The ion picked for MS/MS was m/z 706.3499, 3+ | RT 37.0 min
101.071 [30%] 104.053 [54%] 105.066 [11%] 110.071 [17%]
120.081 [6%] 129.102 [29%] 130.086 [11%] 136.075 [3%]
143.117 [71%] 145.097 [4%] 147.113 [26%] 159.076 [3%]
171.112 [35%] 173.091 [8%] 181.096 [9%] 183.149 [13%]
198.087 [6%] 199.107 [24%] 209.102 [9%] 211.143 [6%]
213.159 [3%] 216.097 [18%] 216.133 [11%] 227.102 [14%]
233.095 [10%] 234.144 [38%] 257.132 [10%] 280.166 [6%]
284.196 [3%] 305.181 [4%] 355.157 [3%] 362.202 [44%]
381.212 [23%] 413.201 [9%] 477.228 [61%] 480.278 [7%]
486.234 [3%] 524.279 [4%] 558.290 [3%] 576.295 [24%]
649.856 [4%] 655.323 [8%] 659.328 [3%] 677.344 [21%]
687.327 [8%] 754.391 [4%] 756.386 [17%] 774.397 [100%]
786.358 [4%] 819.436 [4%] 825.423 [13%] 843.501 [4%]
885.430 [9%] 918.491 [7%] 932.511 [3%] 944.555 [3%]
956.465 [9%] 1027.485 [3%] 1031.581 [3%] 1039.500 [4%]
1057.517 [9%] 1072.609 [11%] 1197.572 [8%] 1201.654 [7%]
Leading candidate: GLMTTIHAMTASQPTVDGASK
Match probability: 0.99
PTMs: none; Formula: C88H149N25O31S2; Bond coverage: 13 of 20; Observed mass: 2116.028 Da; Order not fixed by the main ion series: G1-L2, M3-H7, A11-Q13
Fragment matches:
147.113  y1
234.144  y2
305.181  y3
362.202  y4
477.228  y5
576.295  y6
677.344  y7
774.397  y8
171.112  b2
754.391  b7
825.423  b8
956.465  b9
1057.517  b10
129.102  y1-18
130.086  y1-17
216.133  y2-18
173.091  y4-17^2
558.290  y6-18
659.328  y7-18
756.386  y8-18
885.430  y9-17
486.234  b5-18
1039.500  b10-18
1197.572  b12-18
143.117  a2
159.076  int(AS)
181.096  int(PT-18)
198.087  int(SQ-18)
199.107  int(PT)
209.102  int(HA)
216.097  int(SQ)
233.095  int(MT)
413.201  int(PTVD)
101.071  immonium Q
104.053  immonium M
110.071  immonium H

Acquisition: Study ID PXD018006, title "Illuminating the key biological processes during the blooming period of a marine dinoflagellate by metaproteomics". Sample source (organism): Prorocentrum donghaiense. Proteolysis: trypsin. Fragmentation by HCD; spectra measured on Q Exactive HF.